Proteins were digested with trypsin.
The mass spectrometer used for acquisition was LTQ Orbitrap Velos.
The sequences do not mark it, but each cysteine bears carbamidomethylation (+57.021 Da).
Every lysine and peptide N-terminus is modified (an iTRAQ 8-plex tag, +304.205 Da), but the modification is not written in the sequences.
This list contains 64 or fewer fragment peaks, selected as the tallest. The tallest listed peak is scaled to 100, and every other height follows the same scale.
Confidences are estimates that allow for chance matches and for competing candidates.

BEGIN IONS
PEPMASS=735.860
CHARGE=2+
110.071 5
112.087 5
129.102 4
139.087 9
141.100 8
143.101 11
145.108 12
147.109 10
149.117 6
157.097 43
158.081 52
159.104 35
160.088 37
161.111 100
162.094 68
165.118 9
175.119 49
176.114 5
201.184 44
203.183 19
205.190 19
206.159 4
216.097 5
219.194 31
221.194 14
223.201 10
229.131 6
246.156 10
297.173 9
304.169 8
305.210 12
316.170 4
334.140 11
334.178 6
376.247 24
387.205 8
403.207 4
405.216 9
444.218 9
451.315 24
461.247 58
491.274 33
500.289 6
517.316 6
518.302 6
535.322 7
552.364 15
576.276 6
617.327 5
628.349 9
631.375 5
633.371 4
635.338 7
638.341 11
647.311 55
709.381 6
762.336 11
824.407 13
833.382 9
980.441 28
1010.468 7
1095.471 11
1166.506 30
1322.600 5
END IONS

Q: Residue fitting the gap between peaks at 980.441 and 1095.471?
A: The gap amounts to 115.030; the matching residue is aspartate (D) at residue mass 115.027.

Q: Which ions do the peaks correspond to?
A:
175.119: y1 +R
246.156: y2 +A
461.247: y4 +NT
576.276: y5 +D
647.311: y6 +A
762.336: y7 +D
833.382: y8 +A
980.441: y9 +F
1095.471: y10 +D
376.247: b1 +A
491.274: b2 +D
638.341: b3 +F
709.381: b4 +A
824.407: b5 +D
1010.468: b7 +AD
229.131: y2-NH3
444.218: y4-NH3
334.140: internal DFA
112.087: Imm-R-NH3
305.210: tag ion

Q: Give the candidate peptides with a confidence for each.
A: ADFADADNTAR
Certainty: 0.99

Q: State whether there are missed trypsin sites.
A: Count: 0.

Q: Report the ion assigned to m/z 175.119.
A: Peak at m/z 175.119, assigned y1: the last residue (R), charge 1+.

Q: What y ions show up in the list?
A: y1, y2, y4, y5, y6, y7, y8, y9 and y10.